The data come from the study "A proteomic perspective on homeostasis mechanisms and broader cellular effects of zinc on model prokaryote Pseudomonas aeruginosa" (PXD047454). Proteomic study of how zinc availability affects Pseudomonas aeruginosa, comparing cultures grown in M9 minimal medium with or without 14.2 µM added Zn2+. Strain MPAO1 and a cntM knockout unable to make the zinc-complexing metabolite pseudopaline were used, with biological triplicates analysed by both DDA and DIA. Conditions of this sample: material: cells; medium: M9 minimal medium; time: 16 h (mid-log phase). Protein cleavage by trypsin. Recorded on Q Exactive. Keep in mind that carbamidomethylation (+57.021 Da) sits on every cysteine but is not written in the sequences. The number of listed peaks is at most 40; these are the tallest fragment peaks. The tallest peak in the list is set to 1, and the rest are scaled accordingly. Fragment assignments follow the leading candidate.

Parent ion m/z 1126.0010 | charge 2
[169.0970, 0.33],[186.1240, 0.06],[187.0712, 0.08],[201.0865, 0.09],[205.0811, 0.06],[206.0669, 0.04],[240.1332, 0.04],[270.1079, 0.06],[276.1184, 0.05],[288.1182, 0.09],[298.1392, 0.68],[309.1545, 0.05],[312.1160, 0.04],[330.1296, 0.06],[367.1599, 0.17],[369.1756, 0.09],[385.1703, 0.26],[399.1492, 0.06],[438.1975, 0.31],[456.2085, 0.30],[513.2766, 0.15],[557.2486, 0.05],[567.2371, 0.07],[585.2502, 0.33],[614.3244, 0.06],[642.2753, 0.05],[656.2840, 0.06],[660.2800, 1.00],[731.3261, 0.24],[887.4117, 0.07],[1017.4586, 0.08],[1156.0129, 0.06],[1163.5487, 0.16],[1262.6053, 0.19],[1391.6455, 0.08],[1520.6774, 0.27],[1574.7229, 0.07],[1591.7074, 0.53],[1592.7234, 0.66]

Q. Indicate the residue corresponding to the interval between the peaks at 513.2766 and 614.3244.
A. They sit 101.0478 apart, and that matches threonine (T) (residue mass 101.0477).

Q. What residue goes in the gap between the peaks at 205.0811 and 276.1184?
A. The distance between the peaks is 71.0373, which fits the residue mass of alanine (A), 71.0371.

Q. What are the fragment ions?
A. b2-NH3 169.0970, b2 186.1240, y2-H2O 187.0712, int EA 201.0865, y2 205.0811, int APA 240.1332, int AES-H2O 270.1079, y3 276.1184, int AES 288.1182, int EAP 298.1392, int EEA-H2O 312.1160, int EEA 330.1296, int EAPA 369.1756, int PAES 385.1703, int PAESA 456.2085, b6 513.2766, int PAESAE 585.2502, b7 614.3244, y7-H2O 642.2753, y7 660.2800, y8 731.3261, b10 887.4117, b12 1163.5487, b13 1262.6053, b14 1391.6455, b15 1520.6774, b16-NH3 1574.7229, b16 1591.7074, b16+i 1592.7234

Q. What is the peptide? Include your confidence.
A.
1. GKQGAATSADEFVEEAPAESAEG | very high

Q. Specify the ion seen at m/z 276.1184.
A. It is y3 at m/z 276.1184: the last 3 residues (AEG), charge 1+.

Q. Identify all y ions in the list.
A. y2, y3, y7 and y8.

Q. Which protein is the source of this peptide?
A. Small ribosomal subunit protein uS2 (rpsB, O82850), residues 224 to 246.

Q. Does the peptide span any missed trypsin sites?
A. missed=1; after K2.